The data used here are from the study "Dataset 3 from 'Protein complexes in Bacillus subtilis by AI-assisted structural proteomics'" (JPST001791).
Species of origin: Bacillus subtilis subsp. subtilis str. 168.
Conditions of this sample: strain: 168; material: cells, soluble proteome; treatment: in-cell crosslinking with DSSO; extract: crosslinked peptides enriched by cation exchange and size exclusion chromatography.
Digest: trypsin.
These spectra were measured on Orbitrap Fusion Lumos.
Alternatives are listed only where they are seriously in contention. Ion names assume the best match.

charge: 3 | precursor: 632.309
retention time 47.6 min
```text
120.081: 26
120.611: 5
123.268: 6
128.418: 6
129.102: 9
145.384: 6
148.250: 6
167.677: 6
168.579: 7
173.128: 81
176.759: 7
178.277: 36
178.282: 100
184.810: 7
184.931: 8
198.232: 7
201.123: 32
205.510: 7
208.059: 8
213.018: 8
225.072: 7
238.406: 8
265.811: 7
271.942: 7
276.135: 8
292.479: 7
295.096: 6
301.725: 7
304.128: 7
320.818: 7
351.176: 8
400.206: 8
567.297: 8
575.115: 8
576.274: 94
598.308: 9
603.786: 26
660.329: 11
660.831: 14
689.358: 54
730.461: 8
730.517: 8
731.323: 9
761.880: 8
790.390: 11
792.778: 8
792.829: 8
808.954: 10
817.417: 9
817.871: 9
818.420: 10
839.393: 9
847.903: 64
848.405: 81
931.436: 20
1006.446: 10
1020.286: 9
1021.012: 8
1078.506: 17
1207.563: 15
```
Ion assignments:
m/z 576.274: y5
m/z 689.358: y6 +I
m/z 817.417: y7 +Q
m/z 761.880: y13^2
m/z 790.390: y14^2 +G
m/z 847.903: y15^2 +D
m/z 201.123: b2 +TV
m/z 931.436: b9
m/z 1078.506: b10 +F
m/z 603.786: b11^2 +Q
m/z 660.329: b12^2 +I
m/z 400.206: y7-H2O^2
m/z 839.393: y15-NH3^2
m/z 173.128: a2
m/z 276.135: internal-FQ
m/z 120.081: imm(F)
m/z 660.831: b12^2+i
m/z 848.405: y15^2+i
Ranked matches:
- TVDGSKDEVFQIGEQSR | 90%
PTMs: none
Elemental formula: C79H127N23O31
Theoretical neutral mass: 1893.9068 Da
Intensity explained: 56%
Backbone bonds with an ion: 7 of 16
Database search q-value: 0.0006
Protein: Signal transduction histidine-protein kinase/phosphatase DegS (degS, P13799)
Location: 21-37
Taxon: Bacillus subtilis